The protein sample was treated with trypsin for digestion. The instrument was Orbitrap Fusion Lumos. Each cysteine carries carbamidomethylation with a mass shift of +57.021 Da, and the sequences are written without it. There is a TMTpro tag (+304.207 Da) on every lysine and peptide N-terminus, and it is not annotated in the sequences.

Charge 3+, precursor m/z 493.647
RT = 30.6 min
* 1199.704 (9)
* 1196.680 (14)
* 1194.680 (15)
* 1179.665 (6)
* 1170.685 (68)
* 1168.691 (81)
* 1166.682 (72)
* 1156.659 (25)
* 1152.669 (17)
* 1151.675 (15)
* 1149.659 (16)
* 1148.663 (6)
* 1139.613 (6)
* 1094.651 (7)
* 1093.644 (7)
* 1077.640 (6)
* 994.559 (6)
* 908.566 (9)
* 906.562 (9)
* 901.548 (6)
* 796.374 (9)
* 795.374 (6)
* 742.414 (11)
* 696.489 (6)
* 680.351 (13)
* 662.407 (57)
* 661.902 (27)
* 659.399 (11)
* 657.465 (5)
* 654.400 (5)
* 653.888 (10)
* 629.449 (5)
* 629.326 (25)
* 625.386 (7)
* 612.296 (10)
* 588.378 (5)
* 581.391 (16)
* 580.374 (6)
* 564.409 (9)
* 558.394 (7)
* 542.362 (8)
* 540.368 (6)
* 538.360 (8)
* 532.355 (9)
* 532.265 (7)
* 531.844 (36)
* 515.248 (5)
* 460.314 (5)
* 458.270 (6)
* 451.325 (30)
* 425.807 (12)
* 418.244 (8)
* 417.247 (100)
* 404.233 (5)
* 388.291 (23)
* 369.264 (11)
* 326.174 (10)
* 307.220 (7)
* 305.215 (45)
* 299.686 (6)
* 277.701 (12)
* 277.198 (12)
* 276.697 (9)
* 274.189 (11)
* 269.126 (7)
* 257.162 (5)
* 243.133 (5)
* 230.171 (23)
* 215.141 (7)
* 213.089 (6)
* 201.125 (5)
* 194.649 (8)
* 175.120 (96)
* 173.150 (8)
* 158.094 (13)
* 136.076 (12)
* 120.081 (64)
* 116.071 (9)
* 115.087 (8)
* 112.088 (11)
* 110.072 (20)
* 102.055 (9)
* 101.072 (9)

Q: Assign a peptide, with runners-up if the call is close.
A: KLPDLER (confidence 99%)

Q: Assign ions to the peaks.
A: {"102.055": "E immonium", "112.088": "R-NH3 immonium", "158.094": "y1-NH3", "175.120": "y1", "305.215": "tag ion", "326.174": "LPD internal", "369.264": "b1++", "417.247": "y3", "425.807": "b2++", "515.248": "y4-NH3", "531.844": "b4++", "532.265": "y4", "588.378": "b5++", "612.296": "y5-NH3", "629.326": "y5", "742.414": "y6"}

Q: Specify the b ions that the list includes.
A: b1, b2, b4 and b5.

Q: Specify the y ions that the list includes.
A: y1, y3, y4, y5 and y6.